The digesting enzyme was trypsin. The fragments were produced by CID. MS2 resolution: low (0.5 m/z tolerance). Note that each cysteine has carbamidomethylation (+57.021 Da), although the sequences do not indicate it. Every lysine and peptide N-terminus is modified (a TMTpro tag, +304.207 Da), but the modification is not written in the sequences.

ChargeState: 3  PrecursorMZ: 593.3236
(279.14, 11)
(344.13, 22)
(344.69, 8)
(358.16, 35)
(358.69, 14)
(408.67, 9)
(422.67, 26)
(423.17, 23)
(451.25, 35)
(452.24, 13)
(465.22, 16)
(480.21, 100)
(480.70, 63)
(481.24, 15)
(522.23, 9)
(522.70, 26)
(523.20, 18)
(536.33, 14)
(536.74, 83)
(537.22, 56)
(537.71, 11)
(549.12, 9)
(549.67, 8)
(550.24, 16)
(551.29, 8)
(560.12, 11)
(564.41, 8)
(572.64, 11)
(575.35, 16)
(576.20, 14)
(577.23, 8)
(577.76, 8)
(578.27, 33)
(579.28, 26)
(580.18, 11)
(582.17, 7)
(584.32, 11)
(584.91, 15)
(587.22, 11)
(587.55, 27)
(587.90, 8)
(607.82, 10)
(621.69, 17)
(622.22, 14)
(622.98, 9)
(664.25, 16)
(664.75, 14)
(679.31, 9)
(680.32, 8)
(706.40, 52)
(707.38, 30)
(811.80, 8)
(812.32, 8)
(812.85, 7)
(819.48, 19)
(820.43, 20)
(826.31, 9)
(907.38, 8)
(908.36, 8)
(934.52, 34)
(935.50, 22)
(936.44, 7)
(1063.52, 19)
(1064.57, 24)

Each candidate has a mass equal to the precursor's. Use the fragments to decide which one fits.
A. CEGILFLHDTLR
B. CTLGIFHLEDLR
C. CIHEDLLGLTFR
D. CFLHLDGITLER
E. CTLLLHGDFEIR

Option C.

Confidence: 99%
Peak assignments:
mz,ion
423.17,y3 +TFR
536.33,y4 +L
706.40,y6 +LG
819.48,y7 +L
934.52,y8 +D
1063.52,y9 +E
465.22,b1 +C
578.27,b2 +I
358.16,b3^2 +H
422.67,b4^2 +E
480.21,b5^2 +D
536.74,b6^2 +L
575.35,y5-H2O
584.32,b7-H2O^2
550.24,a2
587.55,parent-H2O^3
707.38,y6 M+1
935.50,y8 M+1